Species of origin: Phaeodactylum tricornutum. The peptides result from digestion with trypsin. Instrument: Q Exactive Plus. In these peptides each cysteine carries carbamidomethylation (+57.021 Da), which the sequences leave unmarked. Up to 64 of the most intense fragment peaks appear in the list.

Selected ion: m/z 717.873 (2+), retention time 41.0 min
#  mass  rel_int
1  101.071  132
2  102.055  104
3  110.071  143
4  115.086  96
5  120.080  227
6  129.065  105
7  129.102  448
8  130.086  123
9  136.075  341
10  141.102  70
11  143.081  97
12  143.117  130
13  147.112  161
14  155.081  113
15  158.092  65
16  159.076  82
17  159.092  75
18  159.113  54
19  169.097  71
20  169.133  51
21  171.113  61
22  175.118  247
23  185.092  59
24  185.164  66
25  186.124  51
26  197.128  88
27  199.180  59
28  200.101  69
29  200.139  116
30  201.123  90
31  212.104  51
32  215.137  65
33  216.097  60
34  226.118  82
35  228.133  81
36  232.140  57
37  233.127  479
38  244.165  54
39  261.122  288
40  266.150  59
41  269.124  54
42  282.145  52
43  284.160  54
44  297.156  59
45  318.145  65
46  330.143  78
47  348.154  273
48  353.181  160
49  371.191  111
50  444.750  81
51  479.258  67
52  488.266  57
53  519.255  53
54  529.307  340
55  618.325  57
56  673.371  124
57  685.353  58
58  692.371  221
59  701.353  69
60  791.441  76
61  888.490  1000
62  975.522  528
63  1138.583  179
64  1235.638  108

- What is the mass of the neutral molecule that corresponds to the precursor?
  It is 1433.731 Da, since (m/z − 1.00728) × 2 gives that value.

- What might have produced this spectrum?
  AGAPYSPVYPTVGR
Confidence: 99%

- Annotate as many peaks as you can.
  [(101.071, "a2"), (129.065, "b2"), (136.075, "imm. Y"), (141.102, "AP-CO internal"), (158.092, "y1-NH3"), (169.097, "AP internal"), (169.133, "PV-CO internal"), (175.118, "y1"), (185.092, "SP internal"), (197.128, "PV internal"), (200.101, "b3"), (201.123, "TV internal"), (226.118, "GAP internal"), (232.140, "y2"), (233.127, "PY-CO internal"), (261.122, "PY internal"), (266.150, "SPV-H2O internal"), (284.160, "SPV internal"), (297.156, "b4"), (330.143, "PYS-H2O internal"), (348.154, "PYS internal"), (444.750, "y8^2"), (479.258, "y9-H2O^2"), (488.266, "y9^2"), (529.307, "y5"), (618.325, "y11^2"), (692.371, "y6"), (791.441, "y7"), (888.490, "y8"), (975.522, "y9"), (1138.583, "y10"), (1235.638, "y11")]